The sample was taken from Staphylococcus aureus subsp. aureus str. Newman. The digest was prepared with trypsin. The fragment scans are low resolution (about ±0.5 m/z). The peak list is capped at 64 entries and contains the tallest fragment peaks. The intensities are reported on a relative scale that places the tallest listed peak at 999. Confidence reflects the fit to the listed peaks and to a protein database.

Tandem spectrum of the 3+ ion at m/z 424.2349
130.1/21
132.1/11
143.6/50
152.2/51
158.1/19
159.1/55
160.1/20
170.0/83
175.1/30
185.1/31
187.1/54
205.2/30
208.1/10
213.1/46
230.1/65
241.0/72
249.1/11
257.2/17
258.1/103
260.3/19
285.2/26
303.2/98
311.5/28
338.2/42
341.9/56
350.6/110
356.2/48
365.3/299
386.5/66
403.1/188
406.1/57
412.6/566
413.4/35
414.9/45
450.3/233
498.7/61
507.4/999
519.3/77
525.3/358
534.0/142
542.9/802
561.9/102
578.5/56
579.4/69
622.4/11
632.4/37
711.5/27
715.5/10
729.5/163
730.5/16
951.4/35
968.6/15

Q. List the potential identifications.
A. WANGLPLTDKR (prob. 0.99)

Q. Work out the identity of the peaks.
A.
y9++	507.4
y10++	542.9
y6++	365.3
y8++	450.3
y6	729.5
y10-H2O++	534.0
b2	258.1
y2	303.2
y4	519.3
a2	230.1
y2++	152.2
y5	632.4
b9-NH3	951.4
y1	175.1
y6-H2O	711.5
y2-H2O	285.2
y6 13C	730.5

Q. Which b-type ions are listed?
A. b2.